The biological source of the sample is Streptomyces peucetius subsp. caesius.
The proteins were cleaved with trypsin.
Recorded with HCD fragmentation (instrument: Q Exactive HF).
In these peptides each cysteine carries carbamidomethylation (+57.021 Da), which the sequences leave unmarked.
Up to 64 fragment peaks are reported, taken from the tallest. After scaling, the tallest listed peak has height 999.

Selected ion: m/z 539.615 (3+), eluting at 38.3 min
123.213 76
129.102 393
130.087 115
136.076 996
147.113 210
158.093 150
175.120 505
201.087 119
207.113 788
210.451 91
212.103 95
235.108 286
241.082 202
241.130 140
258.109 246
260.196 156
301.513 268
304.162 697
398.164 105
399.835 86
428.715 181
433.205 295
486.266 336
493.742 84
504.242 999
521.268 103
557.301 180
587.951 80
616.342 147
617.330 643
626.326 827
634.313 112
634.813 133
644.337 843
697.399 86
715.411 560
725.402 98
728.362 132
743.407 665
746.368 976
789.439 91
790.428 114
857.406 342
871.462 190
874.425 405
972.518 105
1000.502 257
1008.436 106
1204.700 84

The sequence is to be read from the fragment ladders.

At charge 3+, a precursor m/z of 539.615 gives a neutral mass of 1615.823 Da.

With water plus a proton (19.018) as the starting point, the y ladder from the C-terminus reads:
y1 175.120: +156.102 = R
y2 304.162: +129.042 = E
y3 433.205: +129.043 = E
y4 504.242: +71.037 = A
y5 617.330: +113.088 = L/I
y6 746.368: +129.038 = E
y7 874.425: +128.057 = Q
MH+ - last y ion: 742.41 = unidentified residues

Reading the b ions from the N-terminus, with a proton (1.007) as the start:
b ion 486.266: +485.259 = unidentified residues
b ion 557.301: +71.035 = A
b ion 644.337: +87.036 = S
b ion 743.407: +99.070 = V
b ion 871.462: +128.055 = Q
b ion 1000.502: +129.040 = E

These steps get as far as [485.259 Da]ASVQELAEER, leaving the gaps open. L stands for leucine or isoleucine, which have the same mass.

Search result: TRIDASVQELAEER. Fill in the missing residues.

- TRID: calculated 485.260, observed 485.259
Its calculated mass is 1615.817 Da, and the precursor gives 1615.823.

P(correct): 99%
Labelled peaks: 158.093 = y1-NH3 | 175.120 = y1 | 201.087 = internal AE | 241.130 = b2-NH3 | 258.109 = internal QE | 304.162 = y2 | 428.715 = y7-H2O++ | 433.205 = y3 | 486.266 = b4 | 504.242 = y4 | 557.301 = b5 | 616.342 = a6 | 617.330 = y5 | 626.326 = b6-H2O | 644.337 = b6 | 715.411 = a7 | 725.402 = b7-H2O | 728.362 = y6-H2O | 743.407 = b7 | 746.368 = y6 | 857.406 = y7-NH3 | 871.462 = b8 | 874.425 = y7 | 972.518 = a9 | 1000.502 = b9